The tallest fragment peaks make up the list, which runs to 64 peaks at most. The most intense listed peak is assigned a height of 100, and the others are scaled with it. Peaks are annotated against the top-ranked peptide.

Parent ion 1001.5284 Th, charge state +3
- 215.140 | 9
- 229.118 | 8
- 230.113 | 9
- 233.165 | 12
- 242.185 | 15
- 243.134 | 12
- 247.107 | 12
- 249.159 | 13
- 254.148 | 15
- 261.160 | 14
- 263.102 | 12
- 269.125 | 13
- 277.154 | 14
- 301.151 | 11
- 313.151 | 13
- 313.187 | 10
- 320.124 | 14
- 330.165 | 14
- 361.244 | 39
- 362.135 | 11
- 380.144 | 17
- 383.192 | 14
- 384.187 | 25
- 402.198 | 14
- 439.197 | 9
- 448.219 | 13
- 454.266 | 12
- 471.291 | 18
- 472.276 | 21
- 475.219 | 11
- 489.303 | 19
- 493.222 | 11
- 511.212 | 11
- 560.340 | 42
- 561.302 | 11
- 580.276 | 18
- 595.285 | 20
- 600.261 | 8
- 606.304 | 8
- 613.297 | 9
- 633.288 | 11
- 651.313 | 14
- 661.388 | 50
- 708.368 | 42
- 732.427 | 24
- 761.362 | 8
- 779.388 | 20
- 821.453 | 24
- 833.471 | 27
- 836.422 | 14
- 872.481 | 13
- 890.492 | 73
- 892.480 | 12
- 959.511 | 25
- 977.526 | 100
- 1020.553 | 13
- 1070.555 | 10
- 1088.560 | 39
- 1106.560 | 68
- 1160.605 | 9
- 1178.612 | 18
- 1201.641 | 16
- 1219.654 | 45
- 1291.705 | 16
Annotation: 215.140 internal TL | 229.118 internal DI | 230.113 internal QT | 233.165 internal FL-CO | 242.185 b(2) | 243.134 internal IE | 249.159 internal LY-CO | 261.160 internal FL | 263.102 internal FD | 277.154 internal LY | 301.151 internal TAQ | 313.187 internal LAQ | 320.124 internal GFD | 330.165 internal TDI | 361.244 y(3) | 362.135 internal YTD-H2O | 380.144 internal YTD | 402.198 internal TAQT | 448.219 internal KGFD | 471.291 y(4)-H2O | 472.276 y(4)-NH3 | 489.303 y(4) | 560.340 y(5) | 561.302 b(5) | 661.388 y(6) | 708.368 b(6) | 732.427 y(7) | 821.453 b(7) | 833.471 y(8) | 872.481 y(9)-H2O | 890.492 y(9) | 959.511 y(10)-H2O | 977.526 y(10) | 1020.553 b(9) | 1088.560 y(11)-H2O | 1106.560 y(11) | 1160.605 b(11)-H2O | 1178.612 b(11) | 1201.641 y(12)-H2O | 1219.654 y(12) | 1291.705 b(12)
Best hit: LKGFDFLAQGTLYTDIIESGTATAQTIK - 99%
Share of listed intensity explained: 77%
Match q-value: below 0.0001
Species: Priestia megaterium
Observed mass: 3001.563 Da

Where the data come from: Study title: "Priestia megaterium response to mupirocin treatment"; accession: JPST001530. Source species: Priestia megaterium NBRC 15308 = ATCC 14581. The sample: strain: NBRC 15308 (ATCC 14581). Proteins were cut into peptides with trypsin. The instrument in this experiment was Q Exactive.